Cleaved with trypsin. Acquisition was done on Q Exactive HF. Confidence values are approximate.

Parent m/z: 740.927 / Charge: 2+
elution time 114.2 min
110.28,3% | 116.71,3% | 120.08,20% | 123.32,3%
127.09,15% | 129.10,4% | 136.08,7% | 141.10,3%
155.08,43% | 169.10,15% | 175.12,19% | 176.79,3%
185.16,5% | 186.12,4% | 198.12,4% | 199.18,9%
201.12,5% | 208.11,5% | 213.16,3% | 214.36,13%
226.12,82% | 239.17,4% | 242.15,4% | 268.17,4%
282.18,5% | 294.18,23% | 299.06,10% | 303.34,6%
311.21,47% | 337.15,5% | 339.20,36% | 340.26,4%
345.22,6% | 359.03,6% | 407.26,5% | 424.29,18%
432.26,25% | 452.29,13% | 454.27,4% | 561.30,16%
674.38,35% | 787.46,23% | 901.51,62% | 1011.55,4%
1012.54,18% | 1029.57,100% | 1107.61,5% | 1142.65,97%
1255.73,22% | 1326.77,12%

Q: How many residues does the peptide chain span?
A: Its length is 14 residues.

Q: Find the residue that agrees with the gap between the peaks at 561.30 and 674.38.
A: The distance between the peaks is 113.08, which fits the residue mass of leucine or isoleucine (L/I), 113.08.

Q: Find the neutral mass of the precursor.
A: The value is 1479.839 Da, the product of (m/z − 1.00728) and 2.

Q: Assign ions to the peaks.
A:
127.09	a2
141.10	int(PA-CO)
155.08	b2
169.10	int(PA)
175.12	y1
198.12	a3
208.11	b3-H2O
226.12	b3
242.15	int(LQ)
282.18	int(PAL)
311.21	a4
339.20	b4
345.22	y3
424.29	a5
432.26	y4
452.29	b5
561.30	y5
674.38	y6
787.46	y7
901.51	y8
1011.55	y9-H2O
1012.54	y9-NH3
1029.57	y9
1142.65	y10
1255.73	y11
1326.77	y12

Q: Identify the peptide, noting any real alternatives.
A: GPALLQNILESGLR (prob. 99%)

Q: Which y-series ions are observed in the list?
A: y1, y3, y4, y5, y6, y7, y8, y9, y10, y11 and y12.

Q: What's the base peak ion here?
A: The ion y9 gives the peak at m/z 1029.57; it corresponds to the last 9 residues (QNILESGLR), charge 1+.

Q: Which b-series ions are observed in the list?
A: b2, b3, b4 and b5.

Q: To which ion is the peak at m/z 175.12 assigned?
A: At m/z 175.12: y1, corresponding to the last residue (R), charge 1+.